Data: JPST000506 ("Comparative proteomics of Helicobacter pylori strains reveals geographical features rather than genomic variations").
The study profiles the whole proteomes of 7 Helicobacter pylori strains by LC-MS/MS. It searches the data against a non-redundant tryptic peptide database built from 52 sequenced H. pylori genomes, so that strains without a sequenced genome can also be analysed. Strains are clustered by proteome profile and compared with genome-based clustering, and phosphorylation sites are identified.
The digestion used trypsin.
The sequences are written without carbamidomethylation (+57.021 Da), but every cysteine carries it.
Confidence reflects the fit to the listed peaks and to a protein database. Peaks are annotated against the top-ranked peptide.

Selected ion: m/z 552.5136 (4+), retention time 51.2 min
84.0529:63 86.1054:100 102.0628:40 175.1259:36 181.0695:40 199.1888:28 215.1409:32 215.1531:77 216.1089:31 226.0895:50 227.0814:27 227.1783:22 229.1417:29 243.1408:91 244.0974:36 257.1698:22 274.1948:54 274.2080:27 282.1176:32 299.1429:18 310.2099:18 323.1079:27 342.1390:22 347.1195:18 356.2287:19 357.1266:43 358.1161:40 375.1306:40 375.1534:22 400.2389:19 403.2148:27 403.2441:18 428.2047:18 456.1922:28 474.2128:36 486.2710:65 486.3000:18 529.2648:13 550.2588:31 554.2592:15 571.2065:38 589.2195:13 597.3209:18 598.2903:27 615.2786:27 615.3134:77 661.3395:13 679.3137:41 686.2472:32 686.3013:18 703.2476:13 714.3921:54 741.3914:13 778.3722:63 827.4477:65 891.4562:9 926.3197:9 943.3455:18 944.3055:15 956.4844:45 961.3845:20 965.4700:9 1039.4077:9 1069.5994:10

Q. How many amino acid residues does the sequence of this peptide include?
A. The peptide is 18 residues long.

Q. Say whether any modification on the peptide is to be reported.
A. Yes. The peptide carries the following: oxidation on M15.

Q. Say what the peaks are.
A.
615.3134	y10-NH3++
486.2710	y4-CH4SO+
778.3722	y6+
274.1948	y2+
714.3921	y6-CH4SO+
226.0895	b2-H2O+
357.1266	b3-H2O+
679.3137	y5+
375.1306	b3+
358.1161	b3-NH3+
571.2065	b5-H2O+
175.1259	y1+
244.0974	b2+
474.2128	b4+
686.2472	b6-H2O+
216.1089	a2+
550.2588	y4+
456.1922	b4-H2O+
257.1698	y2-NH3+
961.3845	b8+
356.2287	int. ELL
403.2441	y3+
943.3455	b8-H2O+
944.3055	b8-NH3+
589.2195	b5+
1069.5994	y9-CH4SO+
891.4562	y7+

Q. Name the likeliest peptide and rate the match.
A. QDMVDDQELLELVEM[Oxidation]EVR (0.99)

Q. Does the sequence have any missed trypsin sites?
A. None were missed.